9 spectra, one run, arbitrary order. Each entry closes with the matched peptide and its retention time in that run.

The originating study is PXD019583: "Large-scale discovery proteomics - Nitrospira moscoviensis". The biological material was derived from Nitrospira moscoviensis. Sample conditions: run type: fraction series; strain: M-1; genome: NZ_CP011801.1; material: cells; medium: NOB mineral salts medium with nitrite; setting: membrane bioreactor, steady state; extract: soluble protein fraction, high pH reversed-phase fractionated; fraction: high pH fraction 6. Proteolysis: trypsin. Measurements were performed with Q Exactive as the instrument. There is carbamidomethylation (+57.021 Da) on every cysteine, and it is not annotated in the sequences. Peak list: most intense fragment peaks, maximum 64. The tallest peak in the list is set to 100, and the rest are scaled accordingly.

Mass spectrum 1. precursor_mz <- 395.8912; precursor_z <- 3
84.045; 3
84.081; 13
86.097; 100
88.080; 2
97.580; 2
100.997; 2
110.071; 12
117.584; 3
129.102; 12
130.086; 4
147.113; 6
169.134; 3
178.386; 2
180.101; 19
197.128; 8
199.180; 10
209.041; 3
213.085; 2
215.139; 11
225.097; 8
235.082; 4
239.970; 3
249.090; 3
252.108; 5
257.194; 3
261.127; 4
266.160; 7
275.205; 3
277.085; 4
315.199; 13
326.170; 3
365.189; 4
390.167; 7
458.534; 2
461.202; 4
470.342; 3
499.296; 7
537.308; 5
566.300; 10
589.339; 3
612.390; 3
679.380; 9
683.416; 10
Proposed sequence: LM[Oxidation]EIALSHKK (99%)
Fragment ions: 84.045 (immonium E-H2O), 84.081 (immonium K-NH3), 86.097 (immonium L/I), 110.071 (immonium H), 129.102 (y1-H2O), 130.086 (y1-NH3), 147.113 (y1), 197.128 (b2-CH4SO), 225.097 (internal SH), 249.090 (internal M[Oxidation]E-CO), 257.194 (y2-H2O), 261.127 (b2), 266.160 (internal HK), 275.205 (y2), 277.085 (internal M[Oxidation]E), 326.170 (b3-CH4SO), 390.167 (b3), 461.202 (internal M[Oxidation]EIA), 499.296 (y4), 612.390 (y5), 683.416 (y6)
Retention time: 12.9 min

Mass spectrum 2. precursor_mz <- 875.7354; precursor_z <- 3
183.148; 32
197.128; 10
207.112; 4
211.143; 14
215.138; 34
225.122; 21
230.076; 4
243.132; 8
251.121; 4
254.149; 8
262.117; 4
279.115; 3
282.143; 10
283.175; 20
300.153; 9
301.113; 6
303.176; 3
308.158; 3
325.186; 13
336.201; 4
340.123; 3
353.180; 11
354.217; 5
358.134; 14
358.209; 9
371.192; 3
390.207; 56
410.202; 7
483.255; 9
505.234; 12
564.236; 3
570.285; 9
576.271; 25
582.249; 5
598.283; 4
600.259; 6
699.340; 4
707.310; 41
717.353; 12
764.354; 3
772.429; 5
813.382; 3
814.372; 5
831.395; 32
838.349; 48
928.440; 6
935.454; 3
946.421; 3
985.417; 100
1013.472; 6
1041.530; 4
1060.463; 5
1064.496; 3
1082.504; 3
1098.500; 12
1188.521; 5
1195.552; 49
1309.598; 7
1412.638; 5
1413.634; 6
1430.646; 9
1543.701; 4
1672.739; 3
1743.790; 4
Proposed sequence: ELGAGGDPGKAESFNPIFMMADSGAR (99%)
Fragment ions: 183.148 (internal PI-CO), 211.143 (internal PI), 215.138 (a2), 225.122 (b2-H2O), 230.076 (internal GGD), 243.132 (b2), 251.121 (internal FM-CO), 262.117 (internal FN), 279.115 (internal FM), 282.143 (b3-H2O), 283.175 (internal PGK), 300.153 (b3), 301.113 (internal AGGD), 303.176 (y3), 325.186 (internal NPI), 353.180 (b4-H2O), 358.209 (internal PIF), 371.192 (b4), 390.207 (y4), 410.202 (b5-H2O), 483.255 (internal PGKAE), 505.234 (y5), 570.285 (internal PGKAES), 576.271 (y6), 582.249 (b7-H2O), 598.283 (y11^2), 600.259 (b7), 707.310 (y7), 764.354 (b16^2), 838.349 (y8), 935.454 (b11-H2O), 985.417 (y9), 1013.472 (y19^2), 1064.496 (b12-H2O), 1082.504 (b12), 1098.500 (y10), 1195.552 (y11), 1309.598 (y12), 1412.638 (b15-H2O), 1413.634 (b15-H2O M+1), 1430.646 (b15), 1543.701 (y14), 1672.739 (y15)
Retention time: 87.2 min

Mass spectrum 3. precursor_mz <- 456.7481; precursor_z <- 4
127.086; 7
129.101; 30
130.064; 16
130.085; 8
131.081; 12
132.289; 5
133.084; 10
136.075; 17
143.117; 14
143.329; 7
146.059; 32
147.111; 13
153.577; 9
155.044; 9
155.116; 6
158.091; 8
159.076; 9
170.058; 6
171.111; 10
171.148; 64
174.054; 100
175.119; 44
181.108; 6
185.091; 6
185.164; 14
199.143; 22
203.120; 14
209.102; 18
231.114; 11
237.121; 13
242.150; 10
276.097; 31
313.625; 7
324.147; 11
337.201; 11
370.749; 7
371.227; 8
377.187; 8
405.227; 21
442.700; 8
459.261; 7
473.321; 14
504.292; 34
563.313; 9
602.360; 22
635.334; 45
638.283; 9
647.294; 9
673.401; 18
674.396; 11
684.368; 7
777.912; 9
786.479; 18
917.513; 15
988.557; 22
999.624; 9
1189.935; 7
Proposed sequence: VVASDLNHAMLAEGLRK (99%)
Fragment ions: 129.101 (y1-H2O), 130.085 (y1-NH3), 147.111 (y1), 171.148 (a2), 199.143 (b2), 337.201 (y6^2), 459.261 (y8^2), 473.321 (y4), 563.313 (y10^2), 602.360 (y5), 673.401 (y6), 777.912 (y14^2), 786.479 (y7), 917.513 (y8), 988.557 (y9)
Retention time: 48.9 min

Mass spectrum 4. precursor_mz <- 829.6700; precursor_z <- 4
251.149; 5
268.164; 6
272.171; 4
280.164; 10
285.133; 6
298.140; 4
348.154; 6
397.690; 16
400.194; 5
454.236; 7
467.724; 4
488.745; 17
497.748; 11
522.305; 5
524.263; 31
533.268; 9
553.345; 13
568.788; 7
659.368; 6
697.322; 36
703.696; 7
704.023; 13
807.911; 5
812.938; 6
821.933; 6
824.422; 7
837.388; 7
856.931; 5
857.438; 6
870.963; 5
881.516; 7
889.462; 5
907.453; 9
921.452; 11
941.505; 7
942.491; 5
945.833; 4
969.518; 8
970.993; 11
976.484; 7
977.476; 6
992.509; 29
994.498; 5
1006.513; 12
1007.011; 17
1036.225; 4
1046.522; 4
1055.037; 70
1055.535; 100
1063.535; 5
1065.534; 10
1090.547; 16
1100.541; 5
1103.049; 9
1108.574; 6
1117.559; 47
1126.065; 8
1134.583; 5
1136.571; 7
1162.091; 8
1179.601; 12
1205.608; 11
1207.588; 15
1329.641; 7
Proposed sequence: DAGRPAEPLSAAAPAVEVQRPDPMMVHLSFR (99%)
Fragment ions: 251.149 (internal HL), 268.164 (internal PAV), 298.140 (internal PAE), 397.690 (b8^2), 400.194 (b4), 454.236 (b9^2), 488.745 (b10-H2O^2), 497.748 (b10^2), 522.305 (y4), 524.263 (b11-H2O^2), 533.268 (b11^2), 568.788 (b12^2), 659.368 (y5), 697.322 (b7), 703.696 (y18^3), 856.931 (y14^2), 857.438 (y14^2 M+1), 889.462 (y7), 907.453 (b9), 921.452 (y15^2), 970.993 (y16^2), 976.484 (b10-H2O), 977.476 (b10-NH3), 994.498 (b10), 1006.513 (y17^2), 1007.011 (y17^2 M+1), 1046.522 (y18-NH3^2), 1055.037 (y18^2), 1055.535 (y18^2 M+1), 1065.534 (b11), 1090.547 (y19^2), 1100.541 (y9-NH3), 1108.574 (a12), 1117.559 (y9), 1126.065 (y20^2), 1136.571 (b12), 1179.601 (a13), 1205.608 (b24-NH3^2), 1207.588 (b13), 1329.641 (y11)
Retention time: 77.3 min

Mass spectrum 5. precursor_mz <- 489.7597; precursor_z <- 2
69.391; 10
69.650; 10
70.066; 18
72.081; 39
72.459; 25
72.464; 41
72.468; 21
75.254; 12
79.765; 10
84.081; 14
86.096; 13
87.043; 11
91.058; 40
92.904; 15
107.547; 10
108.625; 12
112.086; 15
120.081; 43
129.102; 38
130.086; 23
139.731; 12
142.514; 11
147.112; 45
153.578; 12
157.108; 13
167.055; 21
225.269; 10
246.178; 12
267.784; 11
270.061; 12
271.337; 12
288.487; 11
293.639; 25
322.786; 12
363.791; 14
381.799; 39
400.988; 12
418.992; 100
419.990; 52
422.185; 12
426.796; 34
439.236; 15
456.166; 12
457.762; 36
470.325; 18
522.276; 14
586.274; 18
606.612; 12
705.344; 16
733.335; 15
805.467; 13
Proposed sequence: RGPQM[Oxidation]FVK (98%)
Fragment ions: 70.066 (immonium P), 72.081 (immonium V), 84.081 (immonium K-NH3), 112.086 (immonium R-NH3), 120.081 (immonium F), 129.102 (y1-H2O), 130.086 (y1-NH3), 147.112 (y1), 246.178 (y2), 293.639 (b5^2), 439.236 (b4), 457.762 (precursor-CH4SO^2), 522.276 (b5-CH4SO), 586.274 (b5), 705.344 (a6), 733.335 (b6)
Retention time: 11.2 min

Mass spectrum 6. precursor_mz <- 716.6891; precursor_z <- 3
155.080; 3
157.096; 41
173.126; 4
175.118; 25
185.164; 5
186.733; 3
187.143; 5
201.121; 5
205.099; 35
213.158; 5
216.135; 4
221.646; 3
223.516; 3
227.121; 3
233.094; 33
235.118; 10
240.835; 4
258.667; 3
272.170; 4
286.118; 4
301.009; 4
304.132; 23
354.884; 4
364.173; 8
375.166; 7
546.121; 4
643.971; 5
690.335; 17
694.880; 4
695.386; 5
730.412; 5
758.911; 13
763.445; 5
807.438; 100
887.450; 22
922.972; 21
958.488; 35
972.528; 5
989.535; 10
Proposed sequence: TMAACPGAGSVRPESAAFLVR (99%)
Fragment ions: 155.080 (internal PG), 175.118 (y1), 185.164 (internal LV-CO), 205.099 (a2), 213.158 (internal LV), 233.094 (b2), 286.118 (b3-H2O), 304.132 (b3), 375.166 (b4), 694.880 (y13^2), 695.386 (y13^2 M+1), 730.412 (y14^2), 758.911 (y15^2), 763.445 (y7), 807.438 (y16^2), 887.450 (y17^2), 922.972 (y18^2), 958.488 (y19^2), 989.535 (y9)
Retention time: 57.7 min

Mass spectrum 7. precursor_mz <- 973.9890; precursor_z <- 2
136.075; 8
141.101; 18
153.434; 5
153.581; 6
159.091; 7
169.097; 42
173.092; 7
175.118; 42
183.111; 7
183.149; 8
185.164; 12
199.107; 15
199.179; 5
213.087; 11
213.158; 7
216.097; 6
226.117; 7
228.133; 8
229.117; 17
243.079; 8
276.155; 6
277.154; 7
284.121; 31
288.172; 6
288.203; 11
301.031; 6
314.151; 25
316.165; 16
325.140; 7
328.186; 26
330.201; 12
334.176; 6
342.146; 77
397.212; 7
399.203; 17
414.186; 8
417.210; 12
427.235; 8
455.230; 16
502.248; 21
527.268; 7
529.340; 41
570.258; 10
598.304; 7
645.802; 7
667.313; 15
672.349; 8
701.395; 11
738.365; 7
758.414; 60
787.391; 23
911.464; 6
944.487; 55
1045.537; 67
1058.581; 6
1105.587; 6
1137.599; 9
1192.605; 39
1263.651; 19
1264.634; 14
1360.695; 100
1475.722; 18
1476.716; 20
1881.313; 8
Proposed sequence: CVVIDPAFTWGGDQLLR (99%)
Fragment ions: 141.101 (internal PA-CO), 159.091 (immonium W), 169.097 (internal PA), 175.118 (y1), 185.164 (internal VI-CO), 213.087 (internal DP), 213.158 (internal VI), 229.117 (internal ID), 284.121 (internal DPA), 288.203 (y2), 316.165 (internal PAF), 328.186 (internal VID), 417.210 (internal PAFT), 529.340 (y4), 701.395 (y6), 738.365 (y13^2), 758.414 (y7), 944.487 (y8), 1045.537 (y9), 1192.605 (y10), 1263.651 (y11), 1360.695 (y12), 1475.722 (y13), 1476.716 (y13 M+1)
Retention time: 105.9 min

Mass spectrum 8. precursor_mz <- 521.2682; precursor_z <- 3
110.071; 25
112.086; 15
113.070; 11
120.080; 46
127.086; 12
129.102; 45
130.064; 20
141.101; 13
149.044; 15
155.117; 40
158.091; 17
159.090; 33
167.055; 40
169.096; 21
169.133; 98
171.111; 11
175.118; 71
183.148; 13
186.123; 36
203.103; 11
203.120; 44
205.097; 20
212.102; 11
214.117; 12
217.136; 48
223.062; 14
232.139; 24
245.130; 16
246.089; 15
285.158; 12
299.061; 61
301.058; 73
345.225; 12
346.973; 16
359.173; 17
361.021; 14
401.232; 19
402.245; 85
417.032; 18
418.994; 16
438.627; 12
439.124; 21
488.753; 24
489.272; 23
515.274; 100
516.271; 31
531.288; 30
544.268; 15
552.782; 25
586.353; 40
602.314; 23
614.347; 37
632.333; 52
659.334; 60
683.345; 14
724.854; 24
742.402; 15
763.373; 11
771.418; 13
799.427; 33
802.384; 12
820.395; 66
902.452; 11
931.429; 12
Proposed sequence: RLMNVQGMTEGGLR (99%)
Fragment ions: 112.086 (immonium R-NH3), 127.086 (b2-NH3^2), 158.091 (y1-NH3), 175.118 (y1), 345.225 (y3), 359.173 (internal LMN), 401.232 (b3), 402.245 (y4), 515.274 (b4), 531.288 (y5), 614.347 (b5), 632.333 (y6), 742.402 (b6), 763.373 (y7), 799.427 (b7), 802.384 (y8-H2O), 820.395 (y8), 931.429 (y9-NH3)
Retention time: 46.6 min

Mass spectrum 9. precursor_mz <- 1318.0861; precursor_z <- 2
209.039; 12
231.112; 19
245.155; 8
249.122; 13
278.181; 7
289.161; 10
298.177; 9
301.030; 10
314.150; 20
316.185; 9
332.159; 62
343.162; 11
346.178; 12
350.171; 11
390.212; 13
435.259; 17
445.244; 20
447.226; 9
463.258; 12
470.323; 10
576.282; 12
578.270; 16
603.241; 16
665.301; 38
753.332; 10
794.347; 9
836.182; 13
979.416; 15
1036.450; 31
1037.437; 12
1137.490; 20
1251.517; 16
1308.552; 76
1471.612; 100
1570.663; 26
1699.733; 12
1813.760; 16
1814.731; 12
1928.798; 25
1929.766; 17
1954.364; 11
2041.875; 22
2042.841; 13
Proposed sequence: FTTIMLDNEVYGNTGGQESGMTNR (99%)
Fragment ions: 231.112 (b2-H2O), 249.122 (b2), 289.161 (y2), 298.177 (internal TTI-H2O), 316.185 (internal TTI), 332.159 (b3-H2O), 343.162 (internal LDN), 346.178 (internal TIM), 350.171 (b3), 390.212 (y3), 435.259 (a4), 445.244 (b4-H2O), 447.226 (internal TTIM), 463.258 (b4), 576.282 (b5-H2O), 578.270 (y5), 665.301 (y6), 794.347 (y7), 979.416 (y9), 1036.450 (y10), 1137.490 (y11), 1251.517 (y12), 1308.552 (y13), 1471.612 (y14), 1570.663 (y15), 1699.733 (y16), 1813.760 (y17), 1928.798 (y18), 2041.875 (y19)
Retention time: 75.8 min